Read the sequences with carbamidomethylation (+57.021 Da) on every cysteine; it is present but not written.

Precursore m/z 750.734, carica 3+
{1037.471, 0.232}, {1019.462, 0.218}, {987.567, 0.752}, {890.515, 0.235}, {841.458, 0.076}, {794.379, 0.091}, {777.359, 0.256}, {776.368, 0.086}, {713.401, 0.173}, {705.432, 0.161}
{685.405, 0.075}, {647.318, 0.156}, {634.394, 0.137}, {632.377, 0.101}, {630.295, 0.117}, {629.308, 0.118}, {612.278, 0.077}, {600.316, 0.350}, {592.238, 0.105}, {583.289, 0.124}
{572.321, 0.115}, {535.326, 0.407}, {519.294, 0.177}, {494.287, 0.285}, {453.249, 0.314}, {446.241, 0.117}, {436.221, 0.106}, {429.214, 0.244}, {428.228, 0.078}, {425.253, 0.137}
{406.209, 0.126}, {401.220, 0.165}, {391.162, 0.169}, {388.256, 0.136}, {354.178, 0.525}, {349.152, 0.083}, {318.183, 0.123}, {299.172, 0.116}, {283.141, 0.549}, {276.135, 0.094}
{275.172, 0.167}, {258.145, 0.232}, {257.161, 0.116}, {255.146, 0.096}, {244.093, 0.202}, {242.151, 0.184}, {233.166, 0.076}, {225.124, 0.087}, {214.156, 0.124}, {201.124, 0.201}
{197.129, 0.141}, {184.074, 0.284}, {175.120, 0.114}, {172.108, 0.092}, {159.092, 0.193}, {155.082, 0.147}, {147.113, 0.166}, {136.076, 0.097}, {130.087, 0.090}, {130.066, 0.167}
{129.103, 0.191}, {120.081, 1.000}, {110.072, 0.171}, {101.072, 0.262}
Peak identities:
147.113	y1
275.172	y2
388.256	y3
535.326	y4
634.394	y5
705.432	y6
890.515	y8
987.567	y9
494.287	y9 2+
242.151	b2
299.172	b3
446.241	b4
647.318	b6
794.379	b7
1037.471	b9
129.103	y1-H2O
130.087	y1-NH3
257.161	y2-H2O
258.145	y2-NH3
225.124	b2-NH3
428.228	b4-H2O
429.214	b4-NH3
629.308	b6-H2O
630.295	b6-NH3
776.368	b7-H2O
777.359	b7-NH3
1019.462	b9-H2O
101.072	a1
214.156	a2
155.082	int PG
244.093	int QD
276.135	int FQ
283.141	int PGQ
318.183	int LGF
349.152	int FSN
354.178	int PGQA
391.162	int FQD
453.249	int PGQAV
600.316	int PGQAVF
120.081	Imm-F
Plausible peptides:
* QLGFSNFQDILPGQAVFIQK 99%
Molecular formula: C105H160N26O29; Calculated monoisotopic mass: 2249.1845 Da; Bond coverage: 14 of 19; From protein: Amidophosphoribosyltransferase (ad-7, F5HFP2); Protein positions: 223-242; Observed mass: 2249.180 Da; Order not fixed by the main ion series: Q1-L2, S5-N6, Q8-D9, G13-Q14

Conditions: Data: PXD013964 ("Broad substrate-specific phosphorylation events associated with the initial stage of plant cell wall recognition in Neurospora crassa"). Sample source (organism): Neurospora crassa. Experimental condition: strain: FGSC 2489; genotype: wild type; medium: Vogel's salts, pre-grown on 2% sucrose; treatment: D-xylose; dose: 2 mM; time: 2 minute. For digestion, trypsin was used. MS/MS acquired on Q Exactive.